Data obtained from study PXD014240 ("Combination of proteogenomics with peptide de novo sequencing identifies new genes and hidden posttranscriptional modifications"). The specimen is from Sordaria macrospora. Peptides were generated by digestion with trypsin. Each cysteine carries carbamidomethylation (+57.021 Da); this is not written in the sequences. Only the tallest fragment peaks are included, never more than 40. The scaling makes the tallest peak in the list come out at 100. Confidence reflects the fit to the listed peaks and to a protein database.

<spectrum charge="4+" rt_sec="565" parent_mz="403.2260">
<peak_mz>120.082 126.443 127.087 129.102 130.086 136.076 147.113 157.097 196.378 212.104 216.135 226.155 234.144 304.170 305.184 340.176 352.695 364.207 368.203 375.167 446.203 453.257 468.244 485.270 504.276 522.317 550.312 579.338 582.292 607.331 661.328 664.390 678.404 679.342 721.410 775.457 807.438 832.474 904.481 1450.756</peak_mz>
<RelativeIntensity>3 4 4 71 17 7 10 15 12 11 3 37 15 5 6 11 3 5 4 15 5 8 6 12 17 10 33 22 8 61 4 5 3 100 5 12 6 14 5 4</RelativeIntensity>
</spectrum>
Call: VGPGRPAAPKPNYASK
Conf.: 99%
Modifications: none; Mass error: +0.8 ppm; Intensity explained: 71%; Backbone bonds with an ion: 10 of 15; Taxon: Sordaria macrospora; Neutral mass: 1608.875 Da
Explained peaks: a2 at 129.10, y1-NH3 at 130.09, Imm-Y at 136.08, y1 at 147.11, b2 at 157.10, int. PN at 212.10, y2-H2O at 216.14, a3 at 226.16, y2 at 234.14, y3 at 305.18, y6++ at 340.18, y14++++ at 364.21, int. GPGR at 368.20, int. PNY at 375.17, int. PNYA at 446.20, y4 at 468.24, y14+++ at 485.27, y15+++ at 504.28, int. PGRPAA at 550.31, y5 at 582.29, y6-H2O at 661.33, y6 at 679.34, y7 at 807.44, y8 at 904.48